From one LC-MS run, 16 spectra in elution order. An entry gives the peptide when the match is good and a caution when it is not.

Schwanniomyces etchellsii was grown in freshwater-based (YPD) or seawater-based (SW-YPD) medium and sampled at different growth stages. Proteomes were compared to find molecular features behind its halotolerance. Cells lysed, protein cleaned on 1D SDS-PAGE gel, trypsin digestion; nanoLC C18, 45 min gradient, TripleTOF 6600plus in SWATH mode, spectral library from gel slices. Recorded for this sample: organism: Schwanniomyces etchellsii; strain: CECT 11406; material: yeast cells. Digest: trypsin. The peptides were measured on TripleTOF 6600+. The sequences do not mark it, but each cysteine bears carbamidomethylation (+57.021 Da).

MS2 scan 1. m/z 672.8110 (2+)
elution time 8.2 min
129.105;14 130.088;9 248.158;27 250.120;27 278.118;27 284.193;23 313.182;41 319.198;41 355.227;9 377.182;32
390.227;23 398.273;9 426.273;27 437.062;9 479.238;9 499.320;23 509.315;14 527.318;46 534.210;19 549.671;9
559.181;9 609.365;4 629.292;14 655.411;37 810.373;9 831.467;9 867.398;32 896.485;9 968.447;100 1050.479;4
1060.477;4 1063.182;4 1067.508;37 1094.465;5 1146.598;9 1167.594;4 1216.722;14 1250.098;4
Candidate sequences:
1. NYVTGANNYNSK (90%)
Cleavages seen: 4 of 11
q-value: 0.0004
Order not fixed by the main ion series: N1-Y2, A6-K12
Fragment assignments:
129.105;14[?] 130.088;9[y1-17] 248.158;27[?] 250.120;27[a2] 278.118;27[b2] 284.193;23[?] 313.182;41[?] 319.198;41[?] 355.227;9[?] 377.182;32[b3]
390.227;23[?] 398.273;9[?] 426.273;27[?] 437.062;9[?] 479.238;9[?] 499.320;23[?] 509.315;14[?] 527.318;46[?] 534.210;19[?] 549.671;9[?]
559.181;9[?] 609.365;4[?] 629.292;14[?] 655.411;37[?] 810.373;9[y7] 831.467;9[?] 867.398;32[y8] 896.485;9[?] 968.447;100[y9] 1050.479;4[y10-17]
1060.477;4[?] 1063.182;4[?] 1067.508;37[y10] 1094.465;5[b10-17] 1146.598;9[?] 1167.594;4[?] 1216.722;14[?] 1250.098;4[?]

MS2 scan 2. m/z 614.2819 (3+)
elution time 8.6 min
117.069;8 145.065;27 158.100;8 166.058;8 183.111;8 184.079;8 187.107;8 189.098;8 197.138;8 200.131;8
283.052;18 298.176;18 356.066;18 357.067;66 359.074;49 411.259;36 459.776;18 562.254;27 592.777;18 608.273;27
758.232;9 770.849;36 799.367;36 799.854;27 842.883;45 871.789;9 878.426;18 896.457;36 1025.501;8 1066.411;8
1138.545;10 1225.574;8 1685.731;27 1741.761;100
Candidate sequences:
1. VGSGADESNGATEFDRTK (90%)
Cleavages seen: 7 of 17
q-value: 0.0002
Order not fixed by the main ion series: A5-E7, N9-A11, T12-K18
Fragment assignments:
117.069;8[?] 145.065;27[?] 158.100;8[?] 166.058;8[?] 183.111;8[?] 184.079;8[?] 187.107;8[?] 189.098;8[?] 197.138;8[?] 200.131;8[?]
283.052;18[?] 298.176;18[?] 356.066;18[?] 357.067;66[?] 359.074;49[?] 411.259;36[?] 459.776;18[?] 562.254;27[y16^3+] 592.777;18[?] 608.273;27[precursor-18^3+]
758.232;9[?] 770.849;36[y14^2+] 799.367;36[y15^2+] 799.854;27[?] 842.883;45[y16^2+] 871.789;9[?] 878.426;18[y7-18] 896.457;36[y7] 1025.501;8[?] 1066.411;8[?]
1138.545;10[y10] 1225.574;8[y11] 1685.731;27[?] 1741.761;100[y17]

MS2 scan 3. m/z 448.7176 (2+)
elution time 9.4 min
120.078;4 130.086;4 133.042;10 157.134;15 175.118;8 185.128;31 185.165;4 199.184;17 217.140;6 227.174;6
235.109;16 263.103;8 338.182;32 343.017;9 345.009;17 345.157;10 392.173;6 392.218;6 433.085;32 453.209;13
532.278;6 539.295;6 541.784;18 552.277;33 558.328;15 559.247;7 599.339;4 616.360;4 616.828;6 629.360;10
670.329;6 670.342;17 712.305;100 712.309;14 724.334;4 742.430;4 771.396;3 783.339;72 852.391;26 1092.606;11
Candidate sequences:
1. IACVDYR (99%)
Cleavages seen: 6 of 6
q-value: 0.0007
Order not fixed by the main ion series: none
Fragment assignments:
120.078;4[?] 130.086;4[?] 133.042;10[C(cam) immonium] 157.134;15[a2] 175.118;8[y1] 185.128;31[b2] 185.165;4[?] 199.184;17[?] 217.140;6[?] 227.174;6[?]
235.109;16[?] 263.103;8[?] 338.182;32[y2] 343.017;9[?] 345.009;17[?] 345.157;10[b3] 392.173;6[y6^2+] 392.218;6[?] 433.085;32[?] 453.209;13[y3]
532.278;6[?] 539.295;6[?] 541.784;18[?] 552.277;33[y4] 558.328;15[?] 559.247;7[b5] 599.339;4[?] 616.360;4[?] 616.828;6[?] 629.360;10[?]
670.329;6[?] 670.342;17[?] 712.305;100[?] 712.309;14[y5] 724.334;4[?] 742.430;4[?] 771.396;3[?] 783.339;72[y6] 852.391;26[?] 1092.606;11[?]

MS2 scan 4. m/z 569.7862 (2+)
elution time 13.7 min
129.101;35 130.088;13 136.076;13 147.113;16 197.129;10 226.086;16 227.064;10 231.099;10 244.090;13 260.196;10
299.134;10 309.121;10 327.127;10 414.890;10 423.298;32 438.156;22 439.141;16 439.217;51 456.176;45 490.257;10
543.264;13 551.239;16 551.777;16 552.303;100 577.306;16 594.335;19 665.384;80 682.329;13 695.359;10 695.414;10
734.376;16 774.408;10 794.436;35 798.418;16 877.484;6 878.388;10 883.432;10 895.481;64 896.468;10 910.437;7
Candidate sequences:
1. ENTELLYEK (99%)
Cleavages seen: 6 of 8
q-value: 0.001
Order not fixed by the main ion series: E1-N2, Y7-E8
Fragment assignments:
129.101;35[y1-18] 130.088;13[y1-17] 136.076;13[Y immonium] 147.113;16[y1] 197.129;10[?] 226.086;16[b2-18] 227.064;10[b2-17] 231.099;10[int TE] 244.090;13[b2] 260.196;10[?]
299.134;10[?] 309.121;10[?] 327.127;10[b3-18] 414.890;10[?] 423.298;32[?] 438.156;22[?] 439.141;16[?] 439.217;51[y3] 456.176;45[b4-18] 490.257;10[?]
543.264;13[?] 551.239;16[?] 551.777;16[?] 552.303;100[y4] 577.306;16[?] 594.335;19[?] 665.384;80[y5] 682.329;13[b6-18] 695.359;10[?] 695.414;10[?]
734.376;16[?] 774.408;10[?] 794.436;35[y6] 798.418;16[?] 877.484;6[?] 878.388;10[?] 883.432;10[?] 895.481;64[y7] 896.468;10[?] 910.437;7[?]

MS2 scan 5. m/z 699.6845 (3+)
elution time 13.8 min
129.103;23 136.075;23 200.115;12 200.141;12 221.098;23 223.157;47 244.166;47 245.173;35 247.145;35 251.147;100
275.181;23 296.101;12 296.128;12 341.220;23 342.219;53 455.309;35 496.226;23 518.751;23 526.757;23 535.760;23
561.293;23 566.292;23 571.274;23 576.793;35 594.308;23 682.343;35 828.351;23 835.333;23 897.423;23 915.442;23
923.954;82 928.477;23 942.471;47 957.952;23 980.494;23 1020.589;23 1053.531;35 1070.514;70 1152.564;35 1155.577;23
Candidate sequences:
1. HLSVETNFVQHDNGAVTTK (90%)
Cleavages seen: 5 of 18
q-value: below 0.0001
Order not fixed by the main ion series: S3-E5, T6-V9, H11-K19
Fragment assignments:
129.103;23[y1-18] 136.075;23[?] 200.115;12[?] 200.141;12[?] 221.098;23[?] 223.157;47[a2] 244.166;47[?] 245.173;35[?] 247.145;35[int FV] 251.147;100[b2]
275.181;23[?] 296.101;12[?] 296.128;12[?] 341.220;23[?] 342.219;53[?] 455.309;35[?] 496.226;23[?] 518.751;23[?] 526.757;23[y10-18^2+] 535.760;23[y10^2+]
561.293;23[?] 566.292;23[b5] 571.274;23[?] 576.793;35[y11-17^2+] 594.308;23[?] 682.343;35[?] 828.351;23[?] 835.333;23[?] 897.423;23[?] 915.442;23[y17-17^2+]
923.954;82[y17^2+] 928.477;23[?] 942.471;47[y9] 957.952;23[?] 980.494;23[y18^2+] 1020.589;23[?] 1053.531;35[?] 1070.514;70[y10] 1152.564;35[y11-17] 1155.577;23[b10]

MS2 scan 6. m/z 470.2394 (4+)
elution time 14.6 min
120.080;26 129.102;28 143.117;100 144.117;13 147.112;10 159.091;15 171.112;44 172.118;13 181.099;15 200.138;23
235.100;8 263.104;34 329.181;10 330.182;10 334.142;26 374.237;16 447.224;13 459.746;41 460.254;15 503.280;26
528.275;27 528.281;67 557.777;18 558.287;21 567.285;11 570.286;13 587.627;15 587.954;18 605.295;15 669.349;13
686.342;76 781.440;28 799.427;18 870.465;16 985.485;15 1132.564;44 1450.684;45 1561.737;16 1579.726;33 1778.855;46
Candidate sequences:
1. VAKEPTDREYWENIK (99%)
Cleavages seen: 7 of 14
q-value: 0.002
Order not fixed by the main ion series: P5-W11, N13-I14
Fragment assignments:
120.080;26[?] 129.102;28[y1-18] 143.117;100[a2] 144.117;13[?] 147.112;10[y1] 159.091;15[W immonium] 171.112;44[b2] 172.118;13[?] 181.099;15[?] 200.138;23[?]
235.100;8[?] 263.104;34[?] 329.181;10[int AKE] 330.182;10[?] 334.142;26[?] 374.237;16[y3] 447.224;13[?] 459.746;41[?] 460.254;15[?] 503.280;26[y4]
528.275;27[?] 528.281;67[?] 557.777;18[?] 558.287;21[?] 567.285;11[?] 570.286;13[?] 587.627;15[?] 587.954;18[?] 605.295;15[?] 669.349;13[?]
686.342;76[?] 781.440;28[?] 799.427;18[?] 870.465;16[?] 985.485;15[?] 1132.564;44[?] 1450.684;45[y11] 1561.737;16[?] 1579.726;33[y12] 1778.855;46[y14]

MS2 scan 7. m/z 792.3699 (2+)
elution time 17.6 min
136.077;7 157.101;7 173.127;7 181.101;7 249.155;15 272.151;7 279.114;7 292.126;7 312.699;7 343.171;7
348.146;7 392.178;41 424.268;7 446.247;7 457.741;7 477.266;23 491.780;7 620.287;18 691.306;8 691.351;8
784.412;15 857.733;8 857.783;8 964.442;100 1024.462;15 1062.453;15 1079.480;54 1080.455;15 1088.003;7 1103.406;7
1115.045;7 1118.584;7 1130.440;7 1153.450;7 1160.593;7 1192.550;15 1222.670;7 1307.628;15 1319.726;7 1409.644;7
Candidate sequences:
1. IYDIDPYSGNNQGK (90%)
Cleavages seen: 4 of 13
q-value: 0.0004
Order not fixed by the main ion series: I1-D3, P6-G9, N10-K14
Fragment assignments:
136.077;7[Y immonium] 157.101;7[?] 173.127;7[?] 181.101;7[?] 249.155;15[a2] 272.151;7[?] 279.114;7[?] 292.126;7[?] 312.699;7[?] 343.171;7[?]
348.146;7[?] 392.178;41[b3] 424.268;7[?] 446.247;7[?] 457.741;7[?] 477.266;23[?] 491.780;7[?] 620.287;18[b5] 691.306;8[?] 691.351;8[?]
784.412;15[?] 857.733;8[?] 857.783;8[?] 964.442;100[y9] 1024.462;15[b9] 1062.453;15[y10-17] 1079.480;54[y10] 1080.455;15[?] 1088.003;7[?] 1103.406;7[?]
1115.045;7[?] 1118.584;7[?] 1130.440;7[?] 1153.450;7[?] 1160.593;7[?] 1192.550;15[y11] 1222.670;7[?] 1307.628;15[?] 1319.726;7[?] 1409.644;7[?]

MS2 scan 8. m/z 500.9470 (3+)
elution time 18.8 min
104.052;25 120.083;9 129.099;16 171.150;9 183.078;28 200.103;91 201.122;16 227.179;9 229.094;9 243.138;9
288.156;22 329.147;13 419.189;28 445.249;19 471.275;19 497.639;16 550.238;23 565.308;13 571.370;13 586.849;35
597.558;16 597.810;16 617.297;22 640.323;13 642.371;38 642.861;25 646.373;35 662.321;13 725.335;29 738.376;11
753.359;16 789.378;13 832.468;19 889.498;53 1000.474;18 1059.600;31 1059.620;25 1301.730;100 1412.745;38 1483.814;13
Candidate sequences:
1. AQELGLGSVEELKK (90%)
Cleavages seen: 6 of 13
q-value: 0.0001
Order not fixed by the main ion series: A1-Q2, G5-L6, S8-V9, E10-K14
Fragment assignments:
104.052;25[?] 120.083;9[?] 129.099;16[?] 171.150;9[?] 183.078;28[b2-17] 200.103;91[b2] 201.122;16[?] 227.179;9[?] 229.094;9[?] 243.138;9[?]
288.156;22[?] 329.147;13[b3] 419.189;28[?] 445.249;19[y8^2+] 471.275;19[?] 497.639;16[?] 550.238;23[?] 565.308;13[?] 571.370;13[?] 586.849;35[y11^2+]
597.558;16[?] 597.810;16[?] 617.297;22[?] 640.323;13[?] 642.371;38[y12-18^2+] 642.861;25[y12-17^2+] 646.373;35[y5] 662.321;13[?] 725.335;29[?] 738.376;11[b8-18]
753.359;16[?] 789.378;13[?] 832.468;19[y7] 889.498;53[y8] 1000.474;18[?] 1059.600;31[y10] 1059.620;25[?] 1301.730;100[y12] 1412.745;38[y13-17] 1483.814;13[?]

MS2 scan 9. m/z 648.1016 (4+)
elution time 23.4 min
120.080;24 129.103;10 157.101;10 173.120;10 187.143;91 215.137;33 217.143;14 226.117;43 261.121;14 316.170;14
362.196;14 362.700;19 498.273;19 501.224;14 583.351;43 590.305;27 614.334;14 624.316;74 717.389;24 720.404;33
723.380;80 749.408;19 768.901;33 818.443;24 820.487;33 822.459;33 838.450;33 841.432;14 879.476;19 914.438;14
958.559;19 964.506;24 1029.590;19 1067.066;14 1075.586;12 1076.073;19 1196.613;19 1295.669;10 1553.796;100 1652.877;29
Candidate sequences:
1. TIPQPPGFVVGTVNEAYVHPKPNK (90%)
Cleavages seen: 7 of 23
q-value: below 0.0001
Order not fixed by the main ion series: T1-I2, P3-Q4, P5-F8, G11-V18, P20-K24
Fragment assignments:
120.080;24[F immonium] 129.103;10[y1-18] 157.101;10[?] 173.120;10[?] 187.143;91[a2] 215.137;33[b2] 217.143;14[?] 226.117;43[int PQ] 261.121;14[?] 316.170;14[?]
362.196;14[?] 362.700;19[?] 498.273;19[int PPGFV] 501.224;14[?] 583.351;43[y5] 590.305;27[?] 614.334;14[?] 624.316;74[int PQPPGF] 717.389;24[y20^3+] 720.404;33[y6]
723.380;80[?] 749.408;19[?] 768.901;33[y14-17^2+] 818.443;24[y15-17^2+] 820.487;33[?] 822.459;33[?] 838.450;33[b8] 841.432;14[?] 879.476;19[?] 914.438;14[?]
958.559;19[?] 964.506;24[?] 1029.590;19[?] 1067.066;14[y20-17^2+] 1075.586;12[y20^2+] 1076.073;19[?] 1196.613;19[?] 1295.669;10[?] 1553.796;100[y14] 1652.877;29[y15]

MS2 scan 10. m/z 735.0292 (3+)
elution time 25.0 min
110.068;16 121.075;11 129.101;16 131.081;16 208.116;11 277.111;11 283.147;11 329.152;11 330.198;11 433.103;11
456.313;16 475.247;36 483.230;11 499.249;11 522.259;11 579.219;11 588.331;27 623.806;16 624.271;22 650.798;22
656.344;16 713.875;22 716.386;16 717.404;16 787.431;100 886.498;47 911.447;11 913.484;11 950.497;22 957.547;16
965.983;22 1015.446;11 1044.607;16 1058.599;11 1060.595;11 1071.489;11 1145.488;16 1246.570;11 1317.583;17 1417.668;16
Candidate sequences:
1. SANPNRDNFETAVAQLEQAK (90%)
Cleavages seen: 8 of 19
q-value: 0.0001
Order not fixed by the main ion series: S1-N3, P4-E10, E17-K20
Fragment assignments:
110.068;16[?] 121.075;11[?] 129.101;16[y1-18] 131.081;16[a2] 208.116;11[?] 277.111;11[?] 283.147;11[?] 329.152;11[?] 330.198;11[?] 433.103;11[?]
456.313;16[?] 475.247;36[y4] 483.230;11[int PNRD] 499.249;11[int QLEQ] 522.259;11[?] 579.219;11[?] 588.331;27[y5] 623.806;16[?] 624.271;22[?] 650.798;22[?]
656.344;16[?] 713.875;22[?] 716.386;16[y6] 717.404;16[?] 787.431;100[y7] 886.498;47[y8] 911.447;11[?] 913.484;11[?] 950.497;22[?] 957.547;16[y9]
965.983;22[y17^2+] 1015.446;11[?] 1044.607;16[?] 1058.599;11[y10] 1060.595;11[?] 1071.489;11[?] 1145.488;16[b10] 1246.570;11[?] 1317.583;17[b12] 1417.668;16[?]

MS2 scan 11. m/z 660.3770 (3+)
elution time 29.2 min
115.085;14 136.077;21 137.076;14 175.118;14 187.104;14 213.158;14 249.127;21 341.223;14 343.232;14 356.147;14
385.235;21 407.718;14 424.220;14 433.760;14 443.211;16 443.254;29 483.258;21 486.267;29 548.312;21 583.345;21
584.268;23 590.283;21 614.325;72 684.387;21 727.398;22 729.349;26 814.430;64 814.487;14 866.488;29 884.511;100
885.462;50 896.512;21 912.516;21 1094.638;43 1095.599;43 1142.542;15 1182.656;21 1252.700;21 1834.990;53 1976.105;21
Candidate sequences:
1. KIDIDVLSPLASLGATTHK (90%)
Cleavages seen: 8 of 18
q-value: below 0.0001
Order not fixed by the main ion series: K1-V6, P9-L10, G14-A15, T16-K19
Fragment assignments:
115.085;14[?] 136.077;21[?] 137.076;14[?] 175.118;14[?] 187.104;14[?] 213.158;14[int VL] 249.127;21[?] 341.223;14[?] 343.232;14[?] 356.147;14[?]
385.235;21[?] 407.718;14[y8^2+] 424.220;14[?] 433.760;14[b8-18^2+] 443.211;16[int DIDV] 443.254;29[?] 483.258;21[?] 486.267;29[y4] 548.312;21[y11^2+] 583.345;21[b11^2+]
584.268;23[?] 590.283;21[?] 614.325;72[y6] 684.387;21[b6] 727.398;22[y7] 729.349;26[?] 814.430;64[y8] 814.487;14[?] 866.488;29[b8-18] 884.511;100[b8]
885.462;50[y9] 896.512;21[?] 912.516;21[?] 1094.638;43[b10] 1095.599;43[y11] 1142.542;15[?] 1182.656;21[y12] 1252.700;21[b12] 1834.990;53[?] 1976.105;21[?]

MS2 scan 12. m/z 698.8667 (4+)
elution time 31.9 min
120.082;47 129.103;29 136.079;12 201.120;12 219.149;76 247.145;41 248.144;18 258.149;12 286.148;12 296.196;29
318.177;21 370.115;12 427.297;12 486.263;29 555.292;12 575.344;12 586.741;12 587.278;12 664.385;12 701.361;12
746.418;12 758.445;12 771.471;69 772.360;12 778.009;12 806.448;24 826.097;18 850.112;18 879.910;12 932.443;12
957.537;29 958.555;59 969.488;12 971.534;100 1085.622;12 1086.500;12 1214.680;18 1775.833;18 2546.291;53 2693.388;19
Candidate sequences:
1. VFAYTNHTVMTEALEKWPVTVLSR (90%)
Cleavages seen: 9 of 23
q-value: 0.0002
Order not fixed by the main ion series: Y4-A13, P18-V19, T20-R24
Fragment assignments:
120.082;47[F immonium] 129.103;29[?] 136.079;12[Y immonium] 201.120;12[int TV] 219.149;76[a2] 247.145;41[b2] 248.144;18[?] 258.149;12[?] 286.148;12[?] 296.196;29[?]
318.177;21[b3] 370.115;12[?] 427.297;12[?] 486.263;29[?] 555.292;12[?] 575.344;12[y5] 586.741;12[?] 587.278;12[?] 664.385;12[y11^2+] 701.361;12[?]
746.418;12[?] 758.445;12[?] 771.471;69[y7] 772.360;12[?] 778.009;12[?] 806.448;24[y14-17^2+] 826.097;18[?] 850.112;18[?] 879.910;12[?] 932.443;12[?]
957.537;29[y8] 958.555;59[?] 969.488;12[?] 971.534;100[y17-18^2+] 1085.622;12[y9] 1086.500;12[?] 1214.680;18[y10] 1775.833;18[?] 2546.291;53[y22] 2693.388;19[y23]

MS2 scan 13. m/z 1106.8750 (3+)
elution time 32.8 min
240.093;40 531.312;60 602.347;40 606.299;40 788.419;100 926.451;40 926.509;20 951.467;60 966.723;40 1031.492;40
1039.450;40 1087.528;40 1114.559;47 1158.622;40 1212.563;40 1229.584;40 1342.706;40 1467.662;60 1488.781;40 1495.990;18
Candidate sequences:
1. VAYVPEHFSTPLFFAQQQNYYADAGIDVK (60%)
2. none of these (40%)
Fragment assignments:
240.093;40[?] 531.312;60[y5] 602.347;40[y6] 606.299;40[?] 788.419;100[y8] 926.451;40[?] 926.509;20[?] 951.467;60[y9] 966.723;40[?] 1031.492;40[?]
1039.450;40[?] 1087.528;40[?] 1114.559;47[y10] 1158.622;40[?] 1212.563;40[?] 1229.584;40[?] 1342.706;40[?] 1467.662;60[y13-17] 1488.781;40[b13] 1495.990;18[?]

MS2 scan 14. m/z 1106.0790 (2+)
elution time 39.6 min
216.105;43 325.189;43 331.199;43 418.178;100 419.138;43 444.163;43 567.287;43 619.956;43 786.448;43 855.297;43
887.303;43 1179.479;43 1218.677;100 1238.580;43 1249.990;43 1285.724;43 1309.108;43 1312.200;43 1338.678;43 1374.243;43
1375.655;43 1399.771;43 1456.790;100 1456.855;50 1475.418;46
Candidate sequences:
1. QPGSTVNAGDILAILSLDDPSK (60%)
2. none of these (40%)
Fragment assignments:
216.105;43[?] 325.189;43[?] 331.199;43[y3] 418.178;100[?] 419.138;43[?] 444.163;43[?] 567.287;43[?] 619.956;43[?] 786.448;43[?] 855.297;43[?]
887.303;43[?] 1179.479;43[?] 1218.677;100[?] 1238.580;43[?] 1249.990;43[?] 1285.724;43[?] 1309.108;43[?] 1312.200;43[?] 1338.678;43[?] 1374.243;43[?]
1375.655;43[?] 1399.771;43[y13] 1456.790;100[y14] 1456.855;50[?] 1475.418;46[?]

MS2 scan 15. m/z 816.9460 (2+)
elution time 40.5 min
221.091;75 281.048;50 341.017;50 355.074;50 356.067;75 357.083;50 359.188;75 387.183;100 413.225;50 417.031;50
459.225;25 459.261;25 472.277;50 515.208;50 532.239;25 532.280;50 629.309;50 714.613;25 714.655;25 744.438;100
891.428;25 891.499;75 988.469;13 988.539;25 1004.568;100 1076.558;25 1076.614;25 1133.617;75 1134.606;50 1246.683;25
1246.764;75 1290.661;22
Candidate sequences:
1. ASDILEIFLVDAAQK (90%)
Cleavages seen: 6 of 14
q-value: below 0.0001
Order not fixed by the main ion series: A1-I4, L9-V10, D11-K15
Fragment assignments:
221.091;75[?] 281.048;50[?] 341.017;50[?] 355.074;50[?] 356.067;75[?] 357.083;50[?] 359.188;75[a4] 387.183;100[b4] 413.225;50[?] 417.031;50[?]
459.225;25[?] 459.261;25[?] 472.277;50[?] 515.208;50[?] 532.239;25[?] 532.280;50[y5] 629.309;50[b6] 714.613;25[?] 714.655;25[?] 744.438;100[y7]
891.428;25[?] 891.499;75[y8] 988.469;13[?] 988.539;25[?] 1004.568;100[y9] 1076.558;25[?] 1076.614;25[?] 1133.617;75[y10] 1134.606;50[?] 1246.683;25[y11]
1246.764;75[?] 1290.661;22[?]

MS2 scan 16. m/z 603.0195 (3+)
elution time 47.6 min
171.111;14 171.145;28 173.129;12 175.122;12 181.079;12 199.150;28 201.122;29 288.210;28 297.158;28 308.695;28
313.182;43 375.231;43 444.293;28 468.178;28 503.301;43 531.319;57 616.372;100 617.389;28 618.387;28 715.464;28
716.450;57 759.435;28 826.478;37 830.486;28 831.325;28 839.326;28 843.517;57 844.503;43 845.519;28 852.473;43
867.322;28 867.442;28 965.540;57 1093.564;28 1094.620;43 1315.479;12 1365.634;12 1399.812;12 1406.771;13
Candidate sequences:
1. VVNPAQELLQVIQSIR (90%)
Cleavages seen: 9 of 15
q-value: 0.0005
Order not fixed by the main ion series: P4-L9
Fragment assignments:
171.111;14[?] 171.145;28[?] 173.129;12[?] 175.122;12[y1] 181.079;12[?] 199.150;28[b2] 201.122;29[?] 288.210;28[y2] 297.158;28[int PAQ] 308.695;28[y5^2+]
313.182;43[b3] 375.231;43[y3] 444.293;28[?] 468.178;28[?] 503.301;43[y4] 531.319;57[?] 616.372;100[y5] 617.389;28[?] 618.387;28[?] 715.464;28[y6]
716.450;57[?] 759.435;28[?] 826.478;37[y7-17] 830.486;28[?] 831.325;28[?] 839.326;28[?] 843.517;57[y7] 844.503;43[?] 845.519;28[?] 852.473;43[?]
867.322;28[?] 867.442;28[?] 965.540;57[?] 1093.564;28[?] 1094.620;43[?] 1315.479;12[?] 1365.634;12[?] 1399.812;12[?] 1406.771;13[?]